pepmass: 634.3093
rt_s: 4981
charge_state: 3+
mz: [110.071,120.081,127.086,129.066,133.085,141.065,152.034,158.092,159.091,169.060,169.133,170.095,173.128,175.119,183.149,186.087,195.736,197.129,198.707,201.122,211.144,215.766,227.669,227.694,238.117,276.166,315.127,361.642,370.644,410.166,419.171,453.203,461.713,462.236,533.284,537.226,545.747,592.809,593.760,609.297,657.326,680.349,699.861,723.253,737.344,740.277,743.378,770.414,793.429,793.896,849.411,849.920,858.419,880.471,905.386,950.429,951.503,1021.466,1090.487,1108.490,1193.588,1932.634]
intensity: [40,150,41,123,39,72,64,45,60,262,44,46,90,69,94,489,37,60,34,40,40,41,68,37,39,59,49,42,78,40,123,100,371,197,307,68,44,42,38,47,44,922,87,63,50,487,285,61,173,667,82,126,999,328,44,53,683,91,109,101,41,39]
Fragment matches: none
Assignment: no confident match
Precursor neutral mass: 1899.906 Da

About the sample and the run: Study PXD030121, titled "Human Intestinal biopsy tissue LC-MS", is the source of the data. organism=Homo sapiens. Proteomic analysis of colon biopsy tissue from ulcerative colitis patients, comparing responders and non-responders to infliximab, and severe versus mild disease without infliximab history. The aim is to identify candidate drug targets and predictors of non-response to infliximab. Sample conditions: material: colon biopsy tissue; clinical group: severe ulcerative colitis; treatment: none (no infliximab history). The sample was digested using trypsin. Acquisition: HCD on Orbitrap Exploris 480.